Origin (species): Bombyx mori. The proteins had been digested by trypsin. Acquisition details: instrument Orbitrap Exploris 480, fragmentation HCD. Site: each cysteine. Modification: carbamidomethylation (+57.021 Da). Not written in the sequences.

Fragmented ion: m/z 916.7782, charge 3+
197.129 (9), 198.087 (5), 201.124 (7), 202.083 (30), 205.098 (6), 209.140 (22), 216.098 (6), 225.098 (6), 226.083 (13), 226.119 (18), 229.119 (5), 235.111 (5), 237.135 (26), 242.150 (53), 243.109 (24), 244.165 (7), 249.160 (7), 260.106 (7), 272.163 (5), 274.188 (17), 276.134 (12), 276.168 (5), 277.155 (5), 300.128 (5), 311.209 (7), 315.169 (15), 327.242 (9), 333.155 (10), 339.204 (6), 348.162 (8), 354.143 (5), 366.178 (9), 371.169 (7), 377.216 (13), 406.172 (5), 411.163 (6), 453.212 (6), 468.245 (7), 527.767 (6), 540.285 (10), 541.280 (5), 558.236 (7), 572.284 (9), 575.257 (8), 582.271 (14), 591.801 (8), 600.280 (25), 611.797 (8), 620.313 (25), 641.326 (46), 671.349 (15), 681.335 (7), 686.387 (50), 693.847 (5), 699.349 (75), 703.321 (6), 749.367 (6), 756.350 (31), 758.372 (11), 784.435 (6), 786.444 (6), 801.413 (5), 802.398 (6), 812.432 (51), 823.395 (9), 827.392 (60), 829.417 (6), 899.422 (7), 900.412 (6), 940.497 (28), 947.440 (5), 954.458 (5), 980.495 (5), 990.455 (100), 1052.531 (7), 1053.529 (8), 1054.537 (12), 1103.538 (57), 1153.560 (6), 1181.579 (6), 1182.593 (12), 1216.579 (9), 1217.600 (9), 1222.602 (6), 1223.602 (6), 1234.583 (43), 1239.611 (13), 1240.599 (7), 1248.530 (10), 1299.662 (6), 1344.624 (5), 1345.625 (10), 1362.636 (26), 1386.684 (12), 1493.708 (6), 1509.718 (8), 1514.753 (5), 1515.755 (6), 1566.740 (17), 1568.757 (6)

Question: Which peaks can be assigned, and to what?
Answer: y2 +TR 276.168 | y3 +T 377.216 | y4 +Y 540.285 | y5 +T 641.326 | y6 +D 756.350 | y7 +A 827.392 | y8 +Y 990.455 | y9 +L 1103.538 | y10 +M 1234.583 | y11 +Q 1362.636 | y12 +F 1509.718 | y13 +G 1566.740 | b2 +HV 237.135 | b3 +E 366.178 | b4 +S 453.212 | b5 +F 600.280 | b6 +V 699.349 | b7 +I 812.432 | b8 +Q 940.497 | b9 +N 1054.537 | b9++ 527.767 | b10 +Q 1182.593 | b10++ 591.801 | b11 +G 1239.611 | b11++ 620.313 | b12 +F 1386.684 | b12++ 693.847 | b13 +Q 1514.753 | b14++ +M 823.395 | y10-H2O 1216.579 | y11-H2O 1344.624 | y11-NH3 1345.625 | b5-H2O 582.271 | b6-H2O 681.335 | b11-NH3++ 611.797 | b13-NH3++ 749.367 | a2 209.140 | a5 572.284 | a6 671.349 | a7 784.435 | internal VE-CO 201.124 | internal GF 205.098 | internal VE 229.119 | internal IQ 242.150 | internal QN 243.109 | internal LY-CO 249.160 | internal QM 260.106 | internal FQ 276.134 | internal LY 277.155 | internal QGF 333.155 | internal QNQ 371.169 | b13 13C 1515.755

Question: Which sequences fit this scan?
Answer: {"HVESFVIQNQGFQMLYADTYTTR": "99%"}

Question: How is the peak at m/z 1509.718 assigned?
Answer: At m/z 1509.718 the ion is y12, which denotes the last 12 residues (FQMLYADTYTTR), charge 1+.

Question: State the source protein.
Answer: Delta(24)-sterol reductase (101738979, A0A8R2AHW6), residues 445 to 467.

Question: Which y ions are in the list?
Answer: y2, y3, y4, y5, y6, y7, y8, y9, y10, y11, y12 and y13.